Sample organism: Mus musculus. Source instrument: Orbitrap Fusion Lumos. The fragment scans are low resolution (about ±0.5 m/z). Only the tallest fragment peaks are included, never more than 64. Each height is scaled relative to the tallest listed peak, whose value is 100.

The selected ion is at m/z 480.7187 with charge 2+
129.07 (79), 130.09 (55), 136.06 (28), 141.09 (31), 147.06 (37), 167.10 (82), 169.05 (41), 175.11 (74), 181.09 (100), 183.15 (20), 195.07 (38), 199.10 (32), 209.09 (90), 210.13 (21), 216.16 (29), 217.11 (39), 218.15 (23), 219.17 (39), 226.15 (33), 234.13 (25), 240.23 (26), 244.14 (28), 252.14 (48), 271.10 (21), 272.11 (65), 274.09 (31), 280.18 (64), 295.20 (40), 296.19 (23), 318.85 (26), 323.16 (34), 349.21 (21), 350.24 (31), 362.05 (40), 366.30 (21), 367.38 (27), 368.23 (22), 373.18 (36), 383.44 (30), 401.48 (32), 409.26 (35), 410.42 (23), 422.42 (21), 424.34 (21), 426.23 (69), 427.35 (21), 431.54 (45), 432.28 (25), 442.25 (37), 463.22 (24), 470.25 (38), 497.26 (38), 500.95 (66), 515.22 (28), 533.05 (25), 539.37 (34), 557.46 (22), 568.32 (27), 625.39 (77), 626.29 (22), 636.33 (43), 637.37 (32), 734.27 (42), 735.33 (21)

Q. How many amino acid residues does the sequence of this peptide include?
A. The peptide has 10 residues.

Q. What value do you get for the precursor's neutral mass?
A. It comes to 959.423 Da, via (m/z − 1.00728) × 2.

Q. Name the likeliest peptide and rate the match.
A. AS(ph)PGAAPGPR (very strong)

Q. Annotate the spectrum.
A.
141.09 → b2-H3PO4
175.11 → y1
272.11 → y2
295.20 → b4-H3PO4
426.23 → y4
427.35 → y4 13C
431.54 → prec-H3PO4 2+
497.26 → y5
568.32 → y6
625.39 → y7
626.29 → y7 13C